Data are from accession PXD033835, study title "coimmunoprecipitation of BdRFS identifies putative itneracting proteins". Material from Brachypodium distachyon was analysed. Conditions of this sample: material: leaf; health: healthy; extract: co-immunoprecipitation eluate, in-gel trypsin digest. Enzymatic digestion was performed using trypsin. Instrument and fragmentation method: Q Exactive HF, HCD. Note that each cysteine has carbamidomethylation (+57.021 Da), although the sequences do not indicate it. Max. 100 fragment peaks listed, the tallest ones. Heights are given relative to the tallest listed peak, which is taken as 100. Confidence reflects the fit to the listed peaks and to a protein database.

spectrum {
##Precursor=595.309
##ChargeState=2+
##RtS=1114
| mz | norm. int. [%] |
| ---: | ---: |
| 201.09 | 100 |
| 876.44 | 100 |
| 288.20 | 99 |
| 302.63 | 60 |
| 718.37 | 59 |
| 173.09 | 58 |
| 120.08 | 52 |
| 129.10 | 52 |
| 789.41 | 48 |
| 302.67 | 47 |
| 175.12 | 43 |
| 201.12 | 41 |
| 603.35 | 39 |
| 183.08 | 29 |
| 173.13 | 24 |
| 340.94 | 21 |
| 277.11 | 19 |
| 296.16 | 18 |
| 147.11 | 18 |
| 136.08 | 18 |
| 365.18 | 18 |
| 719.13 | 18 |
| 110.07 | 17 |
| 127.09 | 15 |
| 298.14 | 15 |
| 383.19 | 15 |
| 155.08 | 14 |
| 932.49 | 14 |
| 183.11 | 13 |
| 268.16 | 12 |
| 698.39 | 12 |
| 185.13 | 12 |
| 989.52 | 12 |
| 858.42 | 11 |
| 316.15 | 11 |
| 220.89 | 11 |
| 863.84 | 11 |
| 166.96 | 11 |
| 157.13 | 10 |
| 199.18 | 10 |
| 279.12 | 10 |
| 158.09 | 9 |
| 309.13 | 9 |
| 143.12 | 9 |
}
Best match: EALSADSLDLR 0.99
Modified residues: none | Theoretical neutral mass: 1188.5986 Da | Explained intensity: 62% | Backbone bonds with an ion: 7 of 10 | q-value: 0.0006 | Source protein: Annexin (LOC100825553, I1IPX7) | Residues: 94-104 | Organism: Brachypodium distachyon | Observed mass: 1188.603 Da
Marked peaks: y1 +R = 175.12, y2 +L = 288.20, y5 +SLD = 603.35, y6 +D = 718.37, y7 +A = 789.41, y8 +S = 876.44, y9 +L = 989.52, b2 +EA = 201.09, y1-17 = 158.09, y8-18 = 858.42, b2-18 = 183.08, b3-18 = 296.16, b4-18 = 383.19, a2 = 173.09, int(AL-28) = 157.13, int(LS-28) = 173.13, int(LS-18) = 183.11, int(AL) = 185.13, int(LS) = 201.12, int(DSL-18) = 298.14, int(DSL) = 316.15